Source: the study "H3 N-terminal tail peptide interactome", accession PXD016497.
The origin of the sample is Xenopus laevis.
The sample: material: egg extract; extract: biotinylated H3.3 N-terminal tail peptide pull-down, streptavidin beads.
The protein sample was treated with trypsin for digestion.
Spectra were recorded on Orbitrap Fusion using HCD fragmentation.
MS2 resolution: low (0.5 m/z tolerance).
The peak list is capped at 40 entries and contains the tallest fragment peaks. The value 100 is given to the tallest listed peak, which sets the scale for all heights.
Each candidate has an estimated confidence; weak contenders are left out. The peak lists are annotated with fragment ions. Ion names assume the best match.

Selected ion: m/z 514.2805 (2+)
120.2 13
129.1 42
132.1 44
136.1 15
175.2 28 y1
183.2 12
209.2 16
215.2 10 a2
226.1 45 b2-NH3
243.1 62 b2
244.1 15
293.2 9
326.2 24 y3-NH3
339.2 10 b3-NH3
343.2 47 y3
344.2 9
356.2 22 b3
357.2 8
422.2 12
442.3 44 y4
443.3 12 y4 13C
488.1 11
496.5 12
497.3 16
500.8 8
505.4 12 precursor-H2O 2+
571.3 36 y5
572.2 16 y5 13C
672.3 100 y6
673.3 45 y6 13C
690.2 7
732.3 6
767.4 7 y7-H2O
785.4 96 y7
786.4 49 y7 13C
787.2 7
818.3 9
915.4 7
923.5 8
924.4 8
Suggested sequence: NQLTEVPAR (almost certain, 99%)
Calculated monoisotopic mass: 1026.5458 Da | Explained intensity: 69% | Bonds covered: 6 of 8 | Species: Xenopus laevis